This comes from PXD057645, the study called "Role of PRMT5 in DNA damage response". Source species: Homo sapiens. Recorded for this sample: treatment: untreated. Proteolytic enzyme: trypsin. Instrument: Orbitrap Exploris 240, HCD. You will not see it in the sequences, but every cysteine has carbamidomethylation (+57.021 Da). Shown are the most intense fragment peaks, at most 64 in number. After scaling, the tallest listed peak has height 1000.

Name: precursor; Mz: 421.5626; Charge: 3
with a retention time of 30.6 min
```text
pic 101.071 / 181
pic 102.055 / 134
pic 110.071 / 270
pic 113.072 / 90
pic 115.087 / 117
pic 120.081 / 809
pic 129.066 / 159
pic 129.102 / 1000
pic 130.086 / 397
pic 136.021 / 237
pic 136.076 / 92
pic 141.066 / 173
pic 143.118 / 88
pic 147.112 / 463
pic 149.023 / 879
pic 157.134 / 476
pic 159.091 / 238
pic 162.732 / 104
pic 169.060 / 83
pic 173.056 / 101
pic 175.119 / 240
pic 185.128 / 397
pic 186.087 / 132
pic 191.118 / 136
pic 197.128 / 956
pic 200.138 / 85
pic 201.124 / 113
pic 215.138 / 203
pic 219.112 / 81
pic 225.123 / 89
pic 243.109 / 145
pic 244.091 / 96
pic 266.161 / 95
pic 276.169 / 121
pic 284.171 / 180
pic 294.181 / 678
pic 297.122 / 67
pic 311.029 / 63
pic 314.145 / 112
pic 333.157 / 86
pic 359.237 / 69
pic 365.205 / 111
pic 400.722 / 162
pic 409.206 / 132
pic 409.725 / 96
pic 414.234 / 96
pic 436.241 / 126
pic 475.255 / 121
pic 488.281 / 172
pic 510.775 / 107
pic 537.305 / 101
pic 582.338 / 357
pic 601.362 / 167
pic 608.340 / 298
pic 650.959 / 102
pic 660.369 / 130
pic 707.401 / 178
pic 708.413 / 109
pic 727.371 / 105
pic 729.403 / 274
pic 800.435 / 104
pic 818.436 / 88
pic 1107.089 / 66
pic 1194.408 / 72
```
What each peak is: 147.11 (y1), 294.18 (y2), 409.21 (y3), 537.31 (y4), 608.34 (y5), 707.40 (y6), 475.26 (y8²⁺), 510.78 (y9²⁺), 129.10 (y1-H2O), 130.09 (y1-NH3), 276.17 (y2-H2O), 818.44 (y7-NH3), 409.73 (y7-NH3²⁺), 225.12 (b2-H2O), 102.06 (a1), 215.14 (a2), 314.15 (internal-ANQ), 414.23 (internal-VAKD), 101.07 (imm Q), 120.08 (imm F)
Hits: {"ELANQVAKDFK": 0.99}
Modified residues: none | Intensity explained: 40% | Cleavages seen: 8 of 10 | Protein match: ATP-dependent RNA helicase DDX50 (DDX50, Q9BQ39) | Protein positions: 222-232 | Organism: Homo sapiens | Order taken from the database: E1-L2, N4-Q5